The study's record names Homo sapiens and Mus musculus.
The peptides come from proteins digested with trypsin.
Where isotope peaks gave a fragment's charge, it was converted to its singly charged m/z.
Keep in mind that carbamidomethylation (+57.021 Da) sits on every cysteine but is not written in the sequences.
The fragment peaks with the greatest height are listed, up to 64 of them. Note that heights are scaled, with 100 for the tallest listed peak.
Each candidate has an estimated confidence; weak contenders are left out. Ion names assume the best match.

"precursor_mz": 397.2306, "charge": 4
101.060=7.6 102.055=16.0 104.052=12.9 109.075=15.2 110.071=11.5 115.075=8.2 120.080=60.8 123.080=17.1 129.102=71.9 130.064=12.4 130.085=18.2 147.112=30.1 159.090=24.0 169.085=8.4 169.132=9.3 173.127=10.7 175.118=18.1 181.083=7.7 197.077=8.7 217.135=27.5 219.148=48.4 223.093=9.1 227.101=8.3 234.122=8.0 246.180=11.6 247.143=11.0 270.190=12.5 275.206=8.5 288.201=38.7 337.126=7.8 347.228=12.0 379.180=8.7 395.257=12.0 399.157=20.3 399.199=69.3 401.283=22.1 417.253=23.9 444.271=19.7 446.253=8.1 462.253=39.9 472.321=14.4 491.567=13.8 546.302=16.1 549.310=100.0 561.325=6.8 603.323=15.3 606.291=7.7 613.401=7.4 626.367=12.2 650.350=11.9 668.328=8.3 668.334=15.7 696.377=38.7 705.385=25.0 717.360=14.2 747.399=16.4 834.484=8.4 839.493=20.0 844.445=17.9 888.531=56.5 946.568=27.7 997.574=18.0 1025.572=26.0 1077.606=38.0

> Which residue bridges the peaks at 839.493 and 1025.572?
The residue matching the gap of 186.079 is tryptophan (W), residue mass 186.079.

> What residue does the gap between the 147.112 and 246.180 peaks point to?
The distance between the peaks is 99.068, which fits the residue mass of valine (V), 99.068.

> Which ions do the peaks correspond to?
147.11 (y1) | 246.18 (y2) | 347.23 (y3) | 462.25 (y4) | 561.33 (y5) | 747.40 (y6) | 613.40 (b6) | 839.49 (b8) | 1025.57 (b9) | 129.10 (y1-H2O) | 130.09 (y1-NH3) | 997.57 (a9) | 102.06 (immonium E) | 159.09 (immonium W)

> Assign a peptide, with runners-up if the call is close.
{"SGKLKVPEWVDTVK": 0.99}

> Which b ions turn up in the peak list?
b6, b8 and b9.

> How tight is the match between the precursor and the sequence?
The deviation from the calculated m/z of 397.2292 is +3.6 ppm.

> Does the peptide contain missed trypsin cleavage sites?
The sequence shows 2: after K3 and K5.